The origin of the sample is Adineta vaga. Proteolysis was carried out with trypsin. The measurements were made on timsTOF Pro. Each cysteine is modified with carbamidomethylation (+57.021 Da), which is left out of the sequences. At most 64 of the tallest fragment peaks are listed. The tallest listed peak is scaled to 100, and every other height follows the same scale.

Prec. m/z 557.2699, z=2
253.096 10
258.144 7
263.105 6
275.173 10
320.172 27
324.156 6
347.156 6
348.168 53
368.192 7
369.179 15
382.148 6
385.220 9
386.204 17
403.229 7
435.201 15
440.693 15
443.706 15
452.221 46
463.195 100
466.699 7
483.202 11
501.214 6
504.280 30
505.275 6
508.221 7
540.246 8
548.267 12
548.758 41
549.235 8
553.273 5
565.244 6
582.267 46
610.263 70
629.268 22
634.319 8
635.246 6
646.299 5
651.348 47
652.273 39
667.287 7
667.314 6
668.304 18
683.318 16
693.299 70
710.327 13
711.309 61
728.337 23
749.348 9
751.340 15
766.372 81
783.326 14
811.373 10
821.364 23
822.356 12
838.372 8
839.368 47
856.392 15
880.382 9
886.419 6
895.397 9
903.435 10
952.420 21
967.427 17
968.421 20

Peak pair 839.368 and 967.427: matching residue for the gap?
Spacing 128.059 -> glutamine (Q), residue mass 128.059.

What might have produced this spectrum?
1. [-17.0265]-QVHDFTQQK (prob. 99%)

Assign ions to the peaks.
275.173  y2
403.229  y3
504.280  y4
651.348  y5
766.372  y6
903.435  y7
452.221  y7++
348.168  b3
463.195  b4
610.263  b5
711.309  b6
839.368  b7
967.427  b8
258.144  y2-NH3
385.220  y3-H2O
386.204  y3-NH3
634.319  y5-NH3
749.348  y6-NH3
886.419  y7-NH3
443.706  y7-NH3++
693.299  b6-H2O
347.156  b6-H2O++
821.364  b7-H2O
320.172  a3
435.201  a4
582.267  a5
683.318  a6
811.373  a7
548.267  precursor-H2O++
548.758  precursor-NH3++
253.096  internal-HD
263.105  internal-DF
501.214  internal-HDFT

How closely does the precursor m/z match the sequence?
The mass error is +0.2 ppm, as the calculated m/z is 557.2698.

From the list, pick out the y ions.
y2, y3, y4, y5, y6 and y7.

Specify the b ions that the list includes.
b3, b4, b5, b6, b7 and b8.

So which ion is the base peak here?
m/z 463.195 corresponds to b4, i.e. the first 4 residues (QVHD), charge 1+.